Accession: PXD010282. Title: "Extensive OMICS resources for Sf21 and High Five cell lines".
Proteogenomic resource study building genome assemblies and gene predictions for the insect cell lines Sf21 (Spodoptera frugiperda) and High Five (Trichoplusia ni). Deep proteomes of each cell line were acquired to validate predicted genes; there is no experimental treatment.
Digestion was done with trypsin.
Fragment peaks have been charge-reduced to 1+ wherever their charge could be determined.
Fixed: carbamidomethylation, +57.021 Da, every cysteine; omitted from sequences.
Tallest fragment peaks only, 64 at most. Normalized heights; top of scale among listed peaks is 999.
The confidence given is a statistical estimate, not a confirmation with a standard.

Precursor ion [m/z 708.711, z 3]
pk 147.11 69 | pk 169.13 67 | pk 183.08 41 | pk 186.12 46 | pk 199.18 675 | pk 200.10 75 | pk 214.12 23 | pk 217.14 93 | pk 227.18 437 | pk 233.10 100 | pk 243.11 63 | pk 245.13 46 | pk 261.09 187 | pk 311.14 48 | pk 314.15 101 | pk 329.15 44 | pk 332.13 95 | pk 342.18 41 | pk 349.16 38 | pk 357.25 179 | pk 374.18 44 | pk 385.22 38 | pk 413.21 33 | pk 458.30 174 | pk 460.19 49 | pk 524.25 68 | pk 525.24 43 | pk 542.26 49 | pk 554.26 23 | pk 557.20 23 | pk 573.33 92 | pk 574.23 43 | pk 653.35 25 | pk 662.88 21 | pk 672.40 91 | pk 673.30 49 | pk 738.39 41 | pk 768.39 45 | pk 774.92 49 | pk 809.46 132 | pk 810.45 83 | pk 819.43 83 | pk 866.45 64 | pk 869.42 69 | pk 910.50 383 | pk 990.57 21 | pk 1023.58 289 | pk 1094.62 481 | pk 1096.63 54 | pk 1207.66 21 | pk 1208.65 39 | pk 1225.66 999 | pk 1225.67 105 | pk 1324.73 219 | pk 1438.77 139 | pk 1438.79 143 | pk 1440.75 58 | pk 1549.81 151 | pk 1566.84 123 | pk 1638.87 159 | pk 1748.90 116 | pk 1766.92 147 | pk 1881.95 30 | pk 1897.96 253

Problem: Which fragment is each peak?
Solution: 147.11 y1+ +K, 357.25 y3+ +PL, 458.30 y4+ +T, 573.33 y5+ +D, 672.40 y6+ +V, 809.46 y7+ +H, 910.50 y8+ +T, 1023.58 y9+ +L, 1094.62 y10+ +A, 1225.66 y11+ +M, 1324.73 y12+ +V, 662.88 y12++, 1438.77 y13+ +N, 1566.84 y14+ +Q, 819.43 y15++ +A, 1766.92 y16+ +E, 1897.96 y17+ +M, 227.18 b2+ +IL, 1207.66 y11-H2O+, 1208.65 y11-NH3+, 1549.81 y14-NH3+, 774.92 y14-H2O++, 810.45 y15-H2O++, 1748.90 y16-H2O+, 199.18 a2+, 186.12 int. NV-CO, 200.10 int. AQ, 214.12 int. NV, 217.14 int. LM-CO, 233.10 int. ME-CO, 243.11 int. QN, 245.13 int. LM, 261.09 int. ME, 311.14 int. EAQ-H2O, 314.15 int. AQN, 329.15 int. EAQ, 332.13 int. MEA, 342.18 int. QNV, 374.18 int. LME, 413.21 int. AQNV, 460.19 int. MEAQ

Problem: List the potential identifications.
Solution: ILMEAQNVMALTHVDTPLK
Assignment confidence: 0.99

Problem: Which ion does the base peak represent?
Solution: The peak at m/z 1225.66 is the ion y11+, which here means the last 11 residues (MALTHVDTPLK), charge 1+.

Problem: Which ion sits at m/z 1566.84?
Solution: m/z 1566.84 represents y14+, namely the last 14 residues (QNVMALTHVDTPLK), charge 1+.

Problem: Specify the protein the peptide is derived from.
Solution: SFRICE_008953 (SFRICE_008953, A0A2H1VZB2, Spodoptera frugiperda), residues 355 to 373; the same sequence is also encoded elsewhere (other genes: 2).